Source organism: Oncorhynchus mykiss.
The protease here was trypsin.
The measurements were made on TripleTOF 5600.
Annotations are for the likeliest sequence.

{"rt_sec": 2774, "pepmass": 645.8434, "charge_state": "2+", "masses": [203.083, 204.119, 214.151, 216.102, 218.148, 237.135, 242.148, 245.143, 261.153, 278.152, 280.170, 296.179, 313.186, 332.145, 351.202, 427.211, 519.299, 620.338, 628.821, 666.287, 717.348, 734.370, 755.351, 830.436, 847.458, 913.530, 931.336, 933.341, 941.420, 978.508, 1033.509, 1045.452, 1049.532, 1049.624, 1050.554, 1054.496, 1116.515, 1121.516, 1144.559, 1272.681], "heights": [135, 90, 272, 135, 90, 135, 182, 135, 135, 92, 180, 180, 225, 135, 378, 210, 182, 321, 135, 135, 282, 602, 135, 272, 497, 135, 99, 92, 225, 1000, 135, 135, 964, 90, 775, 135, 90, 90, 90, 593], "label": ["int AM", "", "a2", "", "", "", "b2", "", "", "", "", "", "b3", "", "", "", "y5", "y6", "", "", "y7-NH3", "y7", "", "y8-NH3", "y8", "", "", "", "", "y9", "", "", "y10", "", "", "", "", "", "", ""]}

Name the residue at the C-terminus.
It is arginine (R).

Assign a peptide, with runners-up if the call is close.
QLAMLNTSSAVR (secure, 99%)

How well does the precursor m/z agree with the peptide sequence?
Calculated m/z: 645.8454; error: -3.0 ppm.

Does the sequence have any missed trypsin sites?
There are none.

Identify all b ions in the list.
b2 and b3.